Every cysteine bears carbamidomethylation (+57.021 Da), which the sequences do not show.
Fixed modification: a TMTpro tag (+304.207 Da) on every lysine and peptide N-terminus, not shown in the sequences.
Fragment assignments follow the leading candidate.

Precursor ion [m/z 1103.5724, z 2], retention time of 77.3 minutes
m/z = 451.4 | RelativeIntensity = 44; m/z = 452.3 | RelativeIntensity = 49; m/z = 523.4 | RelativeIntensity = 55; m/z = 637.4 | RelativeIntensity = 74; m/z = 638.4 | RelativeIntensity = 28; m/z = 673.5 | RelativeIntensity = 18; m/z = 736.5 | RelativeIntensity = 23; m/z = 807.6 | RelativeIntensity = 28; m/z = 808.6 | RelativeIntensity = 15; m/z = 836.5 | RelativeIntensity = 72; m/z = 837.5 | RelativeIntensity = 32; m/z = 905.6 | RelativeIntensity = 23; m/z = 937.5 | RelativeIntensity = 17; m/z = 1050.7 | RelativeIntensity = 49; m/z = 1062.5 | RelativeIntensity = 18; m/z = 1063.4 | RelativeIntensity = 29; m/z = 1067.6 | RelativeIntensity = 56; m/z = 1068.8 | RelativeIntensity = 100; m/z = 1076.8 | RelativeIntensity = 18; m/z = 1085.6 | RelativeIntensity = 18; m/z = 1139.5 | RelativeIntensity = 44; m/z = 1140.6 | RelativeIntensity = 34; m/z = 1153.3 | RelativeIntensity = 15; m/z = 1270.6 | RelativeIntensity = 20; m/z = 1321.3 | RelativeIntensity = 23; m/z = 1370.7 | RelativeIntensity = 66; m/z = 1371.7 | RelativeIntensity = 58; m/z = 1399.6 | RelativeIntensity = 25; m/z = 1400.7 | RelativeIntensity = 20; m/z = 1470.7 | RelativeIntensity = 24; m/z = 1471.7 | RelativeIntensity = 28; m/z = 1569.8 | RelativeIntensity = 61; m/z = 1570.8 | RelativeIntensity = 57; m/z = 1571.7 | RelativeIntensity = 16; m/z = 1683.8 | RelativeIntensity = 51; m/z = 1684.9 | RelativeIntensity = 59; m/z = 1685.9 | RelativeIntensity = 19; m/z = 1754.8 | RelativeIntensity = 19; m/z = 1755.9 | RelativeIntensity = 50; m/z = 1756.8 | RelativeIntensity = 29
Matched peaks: 451.4 is y1, 637.4 is y2, 736.5 is y3, 807.6 is y4, 1067.6 is y6, 1370.7 is y9, 1683.8 is y12, 1754.8 is y13, 452.3 is b1, 523.4 is b2, 836.5 is b5, 937.5 is b6, 1139.5 is b8, 1270.6 is b9, 1399.6 is b10, 1470.7 is b11, 1569.8 is b12, 1755.9 is b13, 638.4 is y2 iso1, 808.6 is y4 iso1, 837.5 is b5 iso1, 1140.6 is b8 iso1, 1371.7 is y9 iso1, 1400.7 is b10 iso1, 1570.8 is b12 iso1, 1684.9 is y12 iso1, 1756.8 is b13 iso1
Best hit: FAPTDTSDMEAVWK
Conf.: 99%
Modifications: only the fixed ones | Chemical formula: C87[13C]14H154N18[15N]4O30S | Calculated mass: 2205.1273 Da | Error: +1.3 ppm | Cleavages seen: 10 of 13 | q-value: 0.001 | From protein: Vesicle-associated membrane protein-associated protein B/C (VAPB, O95292) | Protein positions: 94-107 | Observed mass: 2205.130 Da | Specificity: one end was not made by the enzyme | Residues the ladder does not order: P3-D5, S7-D8

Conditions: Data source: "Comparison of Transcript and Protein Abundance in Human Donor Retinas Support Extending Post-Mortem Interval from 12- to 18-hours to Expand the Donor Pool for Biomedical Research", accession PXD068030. The sample was taken from Homo sapiens. Recorded for this sample: material: retina (macular punch inferior to fovea); mixed in multiplex: post-mortem interval 12 h and 18 h, 7 donors; fraction: high pH fraction 27% acetonitrile. Protein cleavage by trypsin. Peptides were fragmented with CID and the spectra were recorded on Orbitrap Eclipse. The fragment scans are low resolution (about ±0.5 m/z).